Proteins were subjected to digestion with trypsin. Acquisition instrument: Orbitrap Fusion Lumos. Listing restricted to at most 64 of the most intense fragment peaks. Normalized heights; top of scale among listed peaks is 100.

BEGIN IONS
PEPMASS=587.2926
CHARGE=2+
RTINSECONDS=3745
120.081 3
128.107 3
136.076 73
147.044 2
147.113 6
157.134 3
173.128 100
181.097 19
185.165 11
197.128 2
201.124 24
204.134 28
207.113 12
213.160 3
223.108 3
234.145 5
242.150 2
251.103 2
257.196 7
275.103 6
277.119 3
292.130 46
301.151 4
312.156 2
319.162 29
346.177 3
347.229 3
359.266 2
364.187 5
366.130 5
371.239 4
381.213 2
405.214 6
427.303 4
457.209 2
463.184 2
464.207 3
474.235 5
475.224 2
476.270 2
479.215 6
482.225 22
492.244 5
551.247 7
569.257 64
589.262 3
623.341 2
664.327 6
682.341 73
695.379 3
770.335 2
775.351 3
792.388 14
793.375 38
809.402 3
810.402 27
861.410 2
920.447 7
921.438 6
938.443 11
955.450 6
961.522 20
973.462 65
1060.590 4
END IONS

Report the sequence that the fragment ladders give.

For precursor m/z 587.2926 and charge 2+: neutral mass 1172.571 Da.

Reading from the C-terminal end, the y series starts at water plus a proton (19.018):
y1 147.113: +128.095 = K
y2 204.134: +57.021 = G
y3 319.162: +115.028 = D
y4 482.225: +163.063 = Y
y5 569.257: +87.032 = S
y6 682.341: +113.084 = L/I
y7 810.402: +128.061 = Q
y8 973.462: +163.060 = Y
Gap between the last y ion and the whole peptide (MH+): 200.12 = a gap consistent with L/I + S, or T + V

b-ion ladder, read starting at the N-terminus, from a single proton (1.007):
b2 201.124: +200.117 = a gap consistent with L/I + S, or T + V
b3 364.187: +163.063 = Y
b4 492.244: +128.057 = Q

These steps get as far as <gap 200.117>YQLSYDGK, leaving the gaps open. L is written for L/I.

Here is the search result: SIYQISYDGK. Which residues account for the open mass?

- SI: calculated 200.116, observed 200.117
Its calculated mass is 1172.571 Da, and the precursor gives 1172.571.

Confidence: almost certain
Peaks accounted for: 136.076 [immonium Y], 147.113 [y1], 173.128 [a2], 201.124 [b2], 204.134 [y2], 223.108 [internal SY-CO], 242.150 [internal QI], 251.103 [internal SY], 292.130 [internal YQ], 301.151 [y3-H2O], 319.162 [y3], 346.177 [b3-H2O], 364.187 [b3], 366.130 [internal SYD], 405.214 [internal IYQ], 474.235 [b4-H2O], 475.224 [b4-NH3], 479.215 [internal ISYD], 482.225 [y4], 492.244 [b4], 551.247 [y5-H2O], 569.257 [y5], 664.327 [y6-H2O], 682.341 [y6], 792.388 [y7-H2O], 793.375 [y7-NH3], 810.402 [y7], 955.450 [y8-H2O], 973.462 [y8]
Probable co-eluting peptide: AYQDAFEISK [z=2] - 234.145 [y2], 347.229 [y3], 476.270 [y4], 623.341 [y5], 809.402 [y7]